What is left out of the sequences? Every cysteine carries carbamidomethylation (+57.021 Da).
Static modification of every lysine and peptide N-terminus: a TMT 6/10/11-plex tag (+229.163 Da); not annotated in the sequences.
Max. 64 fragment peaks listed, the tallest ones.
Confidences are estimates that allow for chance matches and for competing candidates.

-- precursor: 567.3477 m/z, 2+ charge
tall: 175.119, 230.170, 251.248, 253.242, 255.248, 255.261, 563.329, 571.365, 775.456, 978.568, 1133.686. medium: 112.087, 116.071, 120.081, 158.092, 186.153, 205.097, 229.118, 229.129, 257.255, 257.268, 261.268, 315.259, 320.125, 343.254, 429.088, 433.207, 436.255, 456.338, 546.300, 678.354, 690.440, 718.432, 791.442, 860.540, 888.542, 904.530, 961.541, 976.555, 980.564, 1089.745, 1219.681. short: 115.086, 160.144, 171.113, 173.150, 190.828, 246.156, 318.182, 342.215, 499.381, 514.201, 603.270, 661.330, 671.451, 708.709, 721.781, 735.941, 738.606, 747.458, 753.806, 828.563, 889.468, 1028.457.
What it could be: {"ILDFGLAR": "85%", "IIDFGLAR": "5%", "LIDFGLAR": "5%"}
I/L variants: identical fragment masses.
Elemental formula: C50[13C]4H89N12[15N]O13 | Bond coverage: 7 of 7 | Order taken from the database: none
Fragment annotation (first sequence):
- 563.329: y(5)
- 230.170: whole tag
- 571.365: b(3)
- 1133.686: parent
- 175.119: y(1)
- 775.456: b(5)
- 229.129: y(2)-17
- 315.259: a(1)
- 343.254: b(1)
- 158.092: y(1)-17
- 120.081: Imm-F
- 791.442: y(7)
- 718.432: b(4)
- 320.125: internal DFG
- 433.207: internal LDFG
- 456.338: b(2)
- 546.300: y(5)-17
- 860.540: a(6)
- 112.087: Imm-R-17
- 678.354: y(6)
- 888.542: b(6)
- 690.440: a(4)
- 246.156: y(2)
- 342.215: y(3)-17
- 747.458: a(5)
- 661.330: y(6)-17
- 318.182: internal FGL

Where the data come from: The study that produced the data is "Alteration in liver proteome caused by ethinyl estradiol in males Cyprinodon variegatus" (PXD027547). Taxon: Cyprinodon variegatus. The study asks how the synthetic estrogen ethinyl estradiol changes the liver proteome of adult male sheepshead minnow. Fish were exposed to 100 ng/L ethinyl estradiol or a DMSO solvent control for 7 days. Five pools per treatment, each of three fish, were labelled in one TMT10-plex set and split into 8 fractions. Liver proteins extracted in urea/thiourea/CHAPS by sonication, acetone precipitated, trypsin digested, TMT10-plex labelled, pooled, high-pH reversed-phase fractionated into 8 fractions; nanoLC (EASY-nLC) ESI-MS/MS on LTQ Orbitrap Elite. Conditions of this sample: run type: fraction series; material: liver; sex: male; TMT mix: 5 ethinyl estradiol 100 ng/L pools and 5 solvent control (DMSO) pools; time: 7 days exposure. Proteolysis: trypsin. MS instrument: LTQ Orbitrap Elite.